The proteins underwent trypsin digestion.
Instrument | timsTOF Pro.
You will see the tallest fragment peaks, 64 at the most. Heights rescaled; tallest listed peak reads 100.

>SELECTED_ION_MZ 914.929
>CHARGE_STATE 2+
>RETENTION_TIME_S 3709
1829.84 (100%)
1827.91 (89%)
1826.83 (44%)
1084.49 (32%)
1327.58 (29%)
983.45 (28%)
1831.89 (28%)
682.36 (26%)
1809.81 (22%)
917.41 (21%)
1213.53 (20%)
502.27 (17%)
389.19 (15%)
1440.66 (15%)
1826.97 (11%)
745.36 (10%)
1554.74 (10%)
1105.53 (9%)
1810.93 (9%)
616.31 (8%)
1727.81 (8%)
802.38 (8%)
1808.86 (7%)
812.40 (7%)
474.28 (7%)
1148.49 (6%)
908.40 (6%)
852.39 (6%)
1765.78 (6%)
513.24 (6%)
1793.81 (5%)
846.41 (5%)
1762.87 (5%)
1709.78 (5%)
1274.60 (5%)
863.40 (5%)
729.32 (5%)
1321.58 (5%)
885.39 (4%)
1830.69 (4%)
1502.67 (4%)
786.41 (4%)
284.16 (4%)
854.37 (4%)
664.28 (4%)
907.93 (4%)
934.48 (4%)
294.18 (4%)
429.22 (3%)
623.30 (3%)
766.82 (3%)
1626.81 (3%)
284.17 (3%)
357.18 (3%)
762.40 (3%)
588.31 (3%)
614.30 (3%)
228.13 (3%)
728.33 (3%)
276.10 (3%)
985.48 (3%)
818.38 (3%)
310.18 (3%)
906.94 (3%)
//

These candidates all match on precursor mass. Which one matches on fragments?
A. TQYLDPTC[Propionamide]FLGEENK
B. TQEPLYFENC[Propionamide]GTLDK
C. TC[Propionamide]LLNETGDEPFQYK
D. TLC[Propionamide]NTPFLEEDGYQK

TC[Propionamide]LLNETGDEPFQYK (C). The matched b and y ions number 1 for A, 1 for B, 14 for C and 3 for D.

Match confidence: 99%
Peak assignments:
310.18: y2 +YK
682.36: y5 +PFQ
983.45: y8 +GDE
1084.49: y9 +T
1213.53: y10 +E
1327.58: y11 +N
1440.66: y12 +L
1727.81: y14 +C[Propionamide]L
276.10: b2 +TC[Propionamide]
389.19: b3 +L
502.27: b4 +L
616.31: b5 +N
745.36: b6 +E
846.41: b7 +T
908.40: y7-H2O
1709.78: y14-H2O
728.33: b6-NH3
1502.67: b13-NH3
474.28: a4
357.18: int LNE